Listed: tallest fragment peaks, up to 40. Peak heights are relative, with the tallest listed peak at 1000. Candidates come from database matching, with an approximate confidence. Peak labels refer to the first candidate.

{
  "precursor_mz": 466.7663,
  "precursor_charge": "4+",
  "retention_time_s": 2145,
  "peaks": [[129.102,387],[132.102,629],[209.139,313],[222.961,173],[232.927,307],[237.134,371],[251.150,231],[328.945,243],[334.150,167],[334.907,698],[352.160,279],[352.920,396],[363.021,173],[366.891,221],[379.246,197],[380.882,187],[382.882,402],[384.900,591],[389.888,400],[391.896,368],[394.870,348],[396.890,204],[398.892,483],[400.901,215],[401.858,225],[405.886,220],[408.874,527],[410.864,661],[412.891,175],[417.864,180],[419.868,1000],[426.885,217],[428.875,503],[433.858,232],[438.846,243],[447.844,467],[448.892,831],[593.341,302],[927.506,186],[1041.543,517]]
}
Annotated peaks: 132.102: y1, 379.246: b3, 593.341: b5, 412.891: b10 3+
Best hit: KLHVDPENFRLLGNVL
Confidence in the match: probable, 90%
Close rivals: none
Chemical formula: C85H138N24O23
Precursor mass error: -0.3 ppm
Intensity explained: 9%
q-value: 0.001
Observed mass: 1863.036 Da
Residues whose order the peaks leave open: K1-H3, V4-D5, P6-R10, L11-V15

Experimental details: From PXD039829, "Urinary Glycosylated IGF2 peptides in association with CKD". In terms of species, the sample is from Homo sapiens. Sample conditions: material: urine; method: CE-MS/MS, Orbitrap Velos, positive mode, HCD. Protease treatment was omitted before the peptides were measured.